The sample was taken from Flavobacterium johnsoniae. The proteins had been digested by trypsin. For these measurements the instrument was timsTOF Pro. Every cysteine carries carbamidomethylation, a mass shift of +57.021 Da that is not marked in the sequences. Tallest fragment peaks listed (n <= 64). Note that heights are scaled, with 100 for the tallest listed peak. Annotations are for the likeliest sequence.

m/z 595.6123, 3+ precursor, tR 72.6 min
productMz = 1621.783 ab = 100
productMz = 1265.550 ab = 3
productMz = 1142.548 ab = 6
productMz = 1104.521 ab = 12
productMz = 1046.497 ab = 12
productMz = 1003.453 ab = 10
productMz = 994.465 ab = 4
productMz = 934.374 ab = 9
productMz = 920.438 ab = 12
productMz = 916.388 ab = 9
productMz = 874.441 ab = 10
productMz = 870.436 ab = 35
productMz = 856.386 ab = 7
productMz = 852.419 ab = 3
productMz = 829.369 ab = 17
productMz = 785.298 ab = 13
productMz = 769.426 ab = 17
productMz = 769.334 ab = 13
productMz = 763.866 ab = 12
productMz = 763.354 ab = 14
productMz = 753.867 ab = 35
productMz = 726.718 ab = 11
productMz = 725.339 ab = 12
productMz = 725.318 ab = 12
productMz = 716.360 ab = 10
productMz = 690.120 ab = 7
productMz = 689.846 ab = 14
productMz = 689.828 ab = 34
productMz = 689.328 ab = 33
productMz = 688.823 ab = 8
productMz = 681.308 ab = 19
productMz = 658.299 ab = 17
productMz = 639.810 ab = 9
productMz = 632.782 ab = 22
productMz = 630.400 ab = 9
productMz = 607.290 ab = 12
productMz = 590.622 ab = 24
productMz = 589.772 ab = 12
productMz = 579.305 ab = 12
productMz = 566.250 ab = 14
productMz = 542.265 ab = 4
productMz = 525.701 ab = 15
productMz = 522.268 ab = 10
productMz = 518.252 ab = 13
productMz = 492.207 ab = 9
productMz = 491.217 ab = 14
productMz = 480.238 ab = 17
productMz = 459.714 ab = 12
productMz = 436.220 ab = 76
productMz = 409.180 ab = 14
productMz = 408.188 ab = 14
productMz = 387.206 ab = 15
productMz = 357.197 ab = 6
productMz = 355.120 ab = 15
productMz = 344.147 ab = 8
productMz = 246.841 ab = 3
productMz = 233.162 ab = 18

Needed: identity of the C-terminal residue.
Lysine, i.e. K.

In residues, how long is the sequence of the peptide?
Number of residues: 15.

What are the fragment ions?
b3 408.188 | y4 480.238 | y5 579.305 | y11(2+) 632.782 | b5 681.308 | b12(2+) 688.823 | y12(2+) 689.328 | y12(2+) iso1 689.828 | y6 716.360 | y13-H2O(2+) 753.867 | y8 870.436 | b8-H2O 994.465 | y10 1104.521 | y14 1621.783

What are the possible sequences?
YPFICSFPGHVAMMK
Match confidence: 0.99

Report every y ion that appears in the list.
y4, y5, y6, y8, y10, y11, y12 and y14.

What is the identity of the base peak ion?
m/z 1621.783 is identified as y14, representing the last 14 residues (PFICSFPGHVAMMK), charge 1+.